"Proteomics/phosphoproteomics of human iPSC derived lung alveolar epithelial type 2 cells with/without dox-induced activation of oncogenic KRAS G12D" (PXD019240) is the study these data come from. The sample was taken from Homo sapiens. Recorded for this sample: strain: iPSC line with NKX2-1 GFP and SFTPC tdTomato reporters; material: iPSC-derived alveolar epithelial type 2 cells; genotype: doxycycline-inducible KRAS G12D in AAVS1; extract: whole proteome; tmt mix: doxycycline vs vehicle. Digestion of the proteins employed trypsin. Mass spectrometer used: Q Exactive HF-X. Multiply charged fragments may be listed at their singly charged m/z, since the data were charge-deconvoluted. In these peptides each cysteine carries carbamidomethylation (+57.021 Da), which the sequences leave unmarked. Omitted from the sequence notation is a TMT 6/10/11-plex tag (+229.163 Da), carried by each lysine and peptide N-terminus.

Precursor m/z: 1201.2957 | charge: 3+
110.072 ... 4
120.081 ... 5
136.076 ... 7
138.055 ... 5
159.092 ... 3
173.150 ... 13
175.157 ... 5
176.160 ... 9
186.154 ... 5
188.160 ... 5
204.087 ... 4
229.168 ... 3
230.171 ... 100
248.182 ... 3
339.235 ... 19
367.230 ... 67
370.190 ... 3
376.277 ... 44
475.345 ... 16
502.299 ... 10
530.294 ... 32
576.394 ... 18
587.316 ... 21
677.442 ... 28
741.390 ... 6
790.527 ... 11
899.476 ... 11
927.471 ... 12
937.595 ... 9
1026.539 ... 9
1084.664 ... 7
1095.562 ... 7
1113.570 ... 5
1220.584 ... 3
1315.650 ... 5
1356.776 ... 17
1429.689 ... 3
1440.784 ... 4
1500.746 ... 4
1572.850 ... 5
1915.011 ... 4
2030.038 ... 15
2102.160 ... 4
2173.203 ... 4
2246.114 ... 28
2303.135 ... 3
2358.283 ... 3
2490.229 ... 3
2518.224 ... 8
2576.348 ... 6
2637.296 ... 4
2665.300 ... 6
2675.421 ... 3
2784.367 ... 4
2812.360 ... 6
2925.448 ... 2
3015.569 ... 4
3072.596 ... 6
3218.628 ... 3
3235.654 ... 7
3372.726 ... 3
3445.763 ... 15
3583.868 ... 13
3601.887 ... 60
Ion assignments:
Imm-H: 110.072
Imm-F: 120.081
Imm-Y: 136.076
Imm-W: 159.092
tag ion: 230.171
b1: 367.230
y1: 376.277
y2: 475.345
a2: 502.299
b2: 530.294
y3: 576.394
b3: 587.316
y4: 677.442
b5: 741.390
y5: 790.527
a6: 899.476
b6: 927.471
y6: 937.595
b7: 1026.539
y7: 1084.664
b8-H2O: 1095.562
b8: 1113.570
b10: 1315.650
y10: 1356.776
b11: 1429.689
y12: 1572.850
b14: 1915.011
b15: 2030.038
y15: 2102.160
y16: 2173.203
b17: 2246.114
b18: 2303.135
y18: 2358.283
a20: 2490.229
b20: 2518.224
y20: 2576.348
a21: 2637.296
b21: 2665.300
y21: 2675.421
a22: 2784.367
b22: 2812.360
b23: 2925.448
y24: 3015.569
y25: 3072.596
y26-NH3: 3218.628
y26: 3235.654
precursor: 3601.887
Candidates:
  HYGPGWVSMANAGKDTN[Deamidated]GSQFFITTVK - high, 98%
Modifications: deamidation on N17 | Formula: C155[13C]12H252N37[15N]3O46S | Monoisotopic mass: 3600.8644 Da | Precursor error: +0.2 ppm | Backbone bonds with an ion: 22 of 26 | Precursor neutral mass: 3600.865 Da